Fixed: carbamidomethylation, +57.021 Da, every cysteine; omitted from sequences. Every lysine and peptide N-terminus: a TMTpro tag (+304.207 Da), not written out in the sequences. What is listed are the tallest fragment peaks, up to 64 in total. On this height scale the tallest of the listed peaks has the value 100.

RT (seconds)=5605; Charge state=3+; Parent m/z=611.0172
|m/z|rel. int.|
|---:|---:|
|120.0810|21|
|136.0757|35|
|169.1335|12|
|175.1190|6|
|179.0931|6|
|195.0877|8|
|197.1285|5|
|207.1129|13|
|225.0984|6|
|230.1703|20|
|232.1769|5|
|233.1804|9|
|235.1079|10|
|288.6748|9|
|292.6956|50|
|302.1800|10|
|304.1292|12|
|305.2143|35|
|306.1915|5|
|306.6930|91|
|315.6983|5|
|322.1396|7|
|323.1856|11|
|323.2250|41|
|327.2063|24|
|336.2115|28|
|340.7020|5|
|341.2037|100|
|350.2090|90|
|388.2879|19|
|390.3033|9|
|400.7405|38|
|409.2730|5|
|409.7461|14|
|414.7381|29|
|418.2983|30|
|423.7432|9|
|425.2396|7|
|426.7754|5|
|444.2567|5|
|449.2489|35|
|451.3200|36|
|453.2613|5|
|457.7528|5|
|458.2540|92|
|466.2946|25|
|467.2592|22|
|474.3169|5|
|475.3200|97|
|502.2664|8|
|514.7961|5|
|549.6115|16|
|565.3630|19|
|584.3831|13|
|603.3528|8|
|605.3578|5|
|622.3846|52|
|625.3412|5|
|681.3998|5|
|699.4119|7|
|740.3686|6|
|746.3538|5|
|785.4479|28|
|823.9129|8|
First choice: LGHSFSLYGNK - almost certain, 99%
PTMs: only the fixed ones
Molecular formula: C72[13C]14H133N17[15N]4O22
Theoretical neutral mass: 1830.0285 Da
Error: +0.7 ppm
Matched intensity: 65%
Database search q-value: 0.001
Species: Mus musculus
Observed mass: 1830.030 Da
Order taken from the database: none
Peak identities: 120.08 -> imm. F; 136.08 -> imm. Y; 195.09 -> internal GH; 207.11 -> internal SF-CO; 225.10 -> internal HS; 235.11 -> internal SF; 304.13 -> internal SFS-H2O; 305.21 -> cleaved tag; 306.69 -> b3(2+); 322.14 -> internal SFS; 341.20 -> b4-H2O(2+); 350.21 -> b4(2+); 390.30 -> a1; 414.74 -> b5-H2O(2+); 418.30 -> b1; 423.74 -> b5(2+); 451.32 -> y1; 458.25 -> b6-H2O(2+); 467.26 -> b6(2+); 475.32 -> b2; 514.80 -> b7-H2O(2+); 565.36 -> y2; 584.38 -> a3; 605.36 -> y3-NH3; 622.38 -> y3; 681.40 -> b4-H2O; 699.41 -> b4; 785.45 -> y4

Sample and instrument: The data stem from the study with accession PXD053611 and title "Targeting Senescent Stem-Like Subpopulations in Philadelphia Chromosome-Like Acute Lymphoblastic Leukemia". Species: Mus musculus. Recorded for this sample: run type: fraction series; material: leukemia cells from xenograft; health: CRLF2-rearranged Ph-like B-cell acute lymphoblastic leukemia; treatment: ruxolitinib in vivo; extract: TiO2 phosphopeptide enrichment; mixed channels: ruxolitinib 0, 3, 7, 28, 56 days in two xenograft models; fraction: 19. Protease used: trypsin. Mass spectrometer Q Exactive HF, fragmentation HCD.